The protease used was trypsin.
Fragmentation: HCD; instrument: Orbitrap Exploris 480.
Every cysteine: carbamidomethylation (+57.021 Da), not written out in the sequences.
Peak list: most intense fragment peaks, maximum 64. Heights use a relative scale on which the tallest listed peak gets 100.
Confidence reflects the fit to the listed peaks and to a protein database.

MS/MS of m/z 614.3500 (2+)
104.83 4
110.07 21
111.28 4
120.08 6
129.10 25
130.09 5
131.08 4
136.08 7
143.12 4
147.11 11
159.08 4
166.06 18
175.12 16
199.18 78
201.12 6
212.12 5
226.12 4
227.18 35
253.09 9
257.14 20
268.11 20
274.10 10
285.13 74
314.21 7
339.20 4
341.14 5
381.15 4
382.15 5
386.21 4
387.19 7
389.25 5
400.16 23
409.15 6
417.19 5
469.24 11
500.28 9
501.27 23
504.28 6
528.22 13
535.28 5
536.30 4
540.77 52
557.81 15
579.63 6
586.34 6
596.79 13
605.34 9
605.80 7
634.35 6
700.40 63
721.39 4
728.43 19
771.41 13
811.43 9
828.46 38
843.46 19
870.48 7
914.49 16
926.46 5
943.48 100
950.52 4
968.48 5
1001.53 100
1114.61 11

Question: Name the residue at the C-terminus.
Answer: It is lysine (K).

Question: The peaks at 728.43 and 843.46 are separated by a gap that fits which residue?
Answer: Difference 115.03, in line with aspartate (D) (residue mass 115.03).

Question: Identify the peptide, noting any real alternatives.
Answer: ILSADIPENKK
Match confidence: 0.99

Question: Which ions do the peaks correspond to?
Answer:
147.11 y(1) +K
389.25 y(3) +NK
728.43 y(6) +IPE
843.46 y(7) +D
914.49 y(8) +A
1001.53 y(9) +S
501.27 y(9)++
1114.61 y(10) +L
557.81 y(10)++
227.18 b(2) +IL
314.21 b(3) +S
129.10 y(1)-H2O
130.09 y(1)-NH3
500.28 y(4)-H2O
199.18 a(2)
274.10 SAD internal
341.14 PEN internal
387.19 LSAD internal
469.24 PENK internal
Probable second peptide in the scan: FHDQPVSIER [z=2] - y(1) 175.12, b(2) 285.13, b(3) 400.16, y(4) 504.28, b(4) 528.22, y(6) 700.40, y(7) 828.46, y(8) 943.48